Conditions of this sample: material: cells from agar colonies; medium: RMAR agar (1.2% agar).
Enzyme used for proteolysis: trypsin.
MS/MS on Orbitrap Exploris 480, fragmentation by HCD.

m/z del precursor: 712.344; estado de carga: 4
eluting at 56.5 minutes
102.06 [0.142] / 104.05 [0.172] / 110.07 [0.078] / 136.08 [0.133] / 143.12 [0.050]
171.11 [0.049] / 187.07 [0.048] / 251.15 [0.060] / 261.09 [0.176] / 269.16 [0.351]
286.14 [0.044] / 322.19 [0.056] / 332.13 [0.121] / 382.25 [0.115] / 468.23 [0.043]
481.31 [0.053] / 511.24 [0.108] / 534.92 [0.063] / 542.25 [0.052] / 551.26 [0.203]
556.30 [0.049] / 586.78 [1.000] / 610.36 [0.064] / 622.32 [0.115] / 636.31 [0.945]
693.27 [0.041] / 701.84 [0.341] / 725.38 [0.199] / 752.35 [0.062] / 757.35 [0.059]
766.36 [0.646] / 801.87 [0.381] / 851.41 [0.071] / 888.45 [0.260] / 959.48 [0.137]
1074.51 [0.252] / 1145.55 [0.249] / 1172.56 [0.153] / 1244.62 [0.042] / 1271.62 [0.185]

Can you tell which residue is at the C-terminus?
That is leucine or isoleucine (L/I).

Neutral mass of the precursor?
The m/z less the proton mass (1.00728), all multiplied by 4, is 2845.347 Da.

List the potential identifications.
AIHPHPTMSEAVMEAVADAYDEVIHL [very strong]

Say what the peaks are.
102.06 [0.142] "immonium E" / 104.05 [0.172] "immonium M" / 110.07 [0.078] "immonium H" / 136.08 [0.133] "immonium Y" / 143.12 [0.050] "internal-AV-CO"
171.11 [0.049] "internal-AV" / 187.07 [0.048] "internal-AD" / 251.15 [0.060] "y2-H2O" / 261.09 [0.176] "internal-ME" / 269.16 [0.351] "y2"
286.14 [0.044] "internal-VAD" / 322.19 [0.056] "b3" / 332.13 [0.121] "internal-MEA" / 382.25 [0.115] "y3" / 468.23 [0.043] "b13^3"
481.31 [0.053] "y4" / 511.24 [0.108] "b14^3" / 534.92 [0.063] "b15^3" / 542.25 [0.052] "b10-H2O^2" / 551.26 [0.203] "b10^2"
556.30 [0.049] "b5" / 586.78 [1.000] "b11^2" / 610.36 [0.064] "y5" / 622.32 [0.115] "unknown" / 636.31 [0.945] "b12^2"
693.27 [0.041] "unknown" / 701.84 [0.341] "b13^2" / 725.38 [0.199] "y6" / 752.35 [0.062] "unknown" / 757.35 [0.059] "b14-H2O^2"
766.36 [0.646] "b14^2" / 801.87 [0.381] "b15^2" / 851.41 [0.071] "b16^2" / 888.45 [0.260] "y7" / 959.48 [0.137] "y8"
1074.51 [0.252] "y9" / 1145.55 [0.249] "y10" / 1172.56 [0.153] "b11" / 1244.62 [0.042] "y11" / 1271.62 [0.185] "b12"

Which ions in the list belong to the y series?
y2, y3, y4, y5, y6, y7, y8, y9, y10 and y11.

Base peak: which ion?
m/z 586.78 represents b11^2, namely the first 11 residues (AIHPHPTMSEA), charge 2+.

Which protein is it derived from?
Dihydrolipoyl dehydrogenase (Celly_0193, F0RGK3, Cellulophaga lytica), residues 438 to 463.